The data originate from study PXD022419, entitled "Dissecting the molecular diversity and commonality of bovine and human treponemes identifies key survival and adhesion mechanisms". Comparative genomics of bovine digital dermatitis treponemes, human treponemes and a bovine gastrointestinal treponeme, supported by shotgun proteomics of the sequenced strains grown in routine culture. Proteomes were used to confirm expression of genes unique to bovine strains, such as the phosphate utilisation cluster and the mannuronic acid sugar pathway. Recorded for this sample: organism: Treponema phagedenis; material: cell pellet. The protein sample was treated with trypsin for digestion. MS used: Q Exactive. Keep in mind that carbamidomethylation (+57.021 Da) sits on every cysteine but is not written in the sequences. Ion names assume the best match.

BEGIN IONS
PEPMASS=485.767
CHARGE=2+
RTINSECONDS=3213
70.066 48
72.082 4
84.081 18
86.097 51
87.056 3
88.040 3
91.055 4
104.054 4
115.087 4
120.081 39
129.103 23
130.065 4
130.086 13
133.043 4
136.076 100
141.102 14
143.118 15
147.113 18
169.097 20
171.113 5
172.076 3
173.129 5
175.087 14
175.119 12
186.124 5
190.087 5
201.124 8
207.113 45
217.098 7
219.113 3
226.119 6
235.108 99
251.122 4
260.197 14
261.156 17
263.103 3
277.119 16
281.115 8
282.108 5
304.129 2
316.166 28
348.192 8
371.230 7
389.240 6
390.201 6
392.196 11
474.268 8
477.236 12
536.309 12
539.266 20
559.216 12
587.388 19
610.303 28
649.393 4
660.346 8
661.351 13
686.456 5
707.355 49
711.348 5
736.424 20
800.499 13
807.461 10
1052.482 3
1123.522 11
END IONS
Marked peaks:
84.081,Imm-K-NH3
86.097,Imm-L/I
120.081,Imm-F
129.103,y1-H2O
130.086,y1-NH3
136.076,Imm-Y
147.113,y1
173.129,internal SL-CO
201.124,internal SL
207.113,a2
217.098,b2-H2O
235.108,b2
260.197,y2
277.119,internal FE
304.129,b3-H2O
348.192,internal SLF
371.230,y3-H2O
389.240,y3
390.201,internal LFE
477.236,internal SLFE
536.309,y4
649.393,y5
736.424,y6
807.461,y7
Rank 1: YASLFEIK
Certainty: 99%
Mods: none; Formula: C47H71N9O13; Protein match: ABC transporter, ATP-binding protein (TPHV1_200026, A0A0B7GYI8); Residues: 118-125; Observed mass: 969.519 Da
Looks chimeric with: DFPAFMNK, charge 2, m/z 485.23; its peaks: y2 261.156, b2 263.103, y3 392.196, y4 539.266, y5 610.303, y6 707.355